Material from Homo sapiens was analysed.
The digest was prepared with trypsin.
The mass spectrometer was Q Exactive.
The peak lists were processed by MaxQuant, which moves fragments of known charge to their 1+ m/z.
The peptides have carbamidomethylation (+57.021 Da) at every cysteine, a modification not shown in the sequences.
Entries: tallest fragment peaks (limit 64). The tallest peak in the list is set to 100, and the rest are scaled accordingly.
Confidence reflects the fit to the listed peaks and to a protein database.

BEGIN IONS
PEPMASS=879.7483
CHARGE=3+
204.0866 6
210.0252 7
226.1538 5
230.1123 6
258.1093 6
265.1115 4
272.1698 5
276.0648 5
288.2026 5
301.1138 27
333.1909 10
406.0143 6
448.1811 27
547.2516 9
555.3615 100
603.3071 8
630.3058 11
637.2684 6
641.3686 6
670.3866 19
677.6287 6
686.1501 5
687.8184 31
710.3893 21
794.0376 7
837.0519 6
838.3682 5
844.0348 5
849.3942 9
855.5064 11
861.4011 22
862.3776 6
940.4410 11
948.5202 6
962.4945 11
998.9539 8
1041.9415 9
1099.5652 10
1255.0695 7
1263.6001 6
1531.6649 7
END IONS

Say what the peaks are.
- y2+ +IR, 288.2026
- y5+ +PAV, 555.3615
- y6+ +D, 670.3866
- y8+ +GK, 855.5064
- y10+ +DE, 1099.5652
- y11++ +C, 630.3058
- y12++ +N(+0.98), 687.8184
- y14++ +WD, 838.3682
- y22++, 1255.0695
- y22+++, 837.0519
- b2+ +KP, 226.1538
- b6+, 641.3686
- b9+ +SFS, 962.4945
- b11+ +WD, 1263.6001
- b18++, 1041.9415
- b7-H2O+, 710.3893
- N(+0.98)C internal, 276.0648

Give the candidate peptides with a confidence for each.
1) KPSQLSSFSWDN(+0.98)CDEGKDPAVIR [very high]